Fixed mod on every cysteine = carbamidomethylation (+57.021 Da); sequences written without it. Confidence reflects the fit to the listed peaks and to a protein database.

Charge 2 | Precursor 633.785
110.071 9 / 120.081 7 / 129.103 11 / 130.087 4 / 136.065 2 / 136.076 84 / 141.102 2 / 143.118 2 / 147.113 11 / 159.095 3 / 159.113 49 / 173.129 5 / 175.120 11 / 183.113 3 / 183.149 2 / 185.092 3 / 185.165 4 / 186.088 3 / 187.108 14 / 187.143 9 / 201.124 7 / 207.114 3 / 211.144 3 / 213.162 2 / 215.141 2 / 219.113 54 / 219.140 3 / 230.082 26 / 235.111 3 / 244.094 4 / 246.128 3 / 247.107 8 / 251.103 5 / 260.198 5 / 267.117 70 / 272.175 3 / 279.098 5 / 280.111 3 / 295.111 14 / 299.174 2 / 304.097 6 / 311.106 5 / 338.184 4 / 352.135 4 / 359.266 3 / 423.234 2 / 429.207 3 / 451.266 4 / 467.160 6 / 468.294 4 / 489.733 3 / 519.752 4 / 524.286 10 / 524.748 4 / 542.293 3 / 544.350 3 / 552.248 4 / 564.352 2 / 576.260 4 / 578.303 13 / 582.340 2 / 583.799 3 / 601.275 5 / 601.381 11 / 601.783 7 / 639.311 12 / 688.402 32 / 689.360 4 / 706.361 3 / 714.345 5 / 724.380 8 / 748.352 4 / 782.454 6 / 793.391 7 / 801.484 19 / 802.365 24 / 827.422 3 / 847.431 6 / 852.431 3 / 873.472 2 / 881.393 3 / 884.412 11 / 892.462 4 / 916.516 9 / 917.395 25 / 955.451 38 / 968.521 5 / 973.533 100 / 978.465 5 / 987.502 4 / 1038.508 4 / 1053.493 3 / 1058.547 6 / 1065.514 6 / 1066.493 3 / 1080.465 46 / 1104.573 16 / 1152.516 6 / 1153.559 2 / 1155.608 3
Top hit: SVYDYDTFTR, 99%
Modified residues: none; Theoretical neutral mass: 1265.5564 Da; Bond coverage: 7 of 9; Protein: Myoferlin (Myof, Q69ZN7); Observed mass: 1265.555 Da; Residues whose order the peaks leave open: S1-V2, F8-T9
Labelled peaks: y1 +R at 175.120, y3 +FT at 423.234, y4 +T at 524.286, y5 +D at 639.311, y6 +Y at 802.365, y7 +D at 917.395, y8 +Y at 1080.465, b2 +SV at 187.108, a2 at 159.113, Imm-F at 120.081, Imm-Y at 136.076

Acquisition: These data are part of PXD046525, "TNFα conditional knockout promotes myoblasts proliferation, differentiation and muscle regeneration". Taxonomy: Mus musculus. The sample: material: primary myoblasts; genotype: floxed control (Tnf flox); time: 2 days differentiation; extract: cytoplasmic protein fraction. Digested with trypsin. Instrument: Orbitrap Exploris 480, HCD.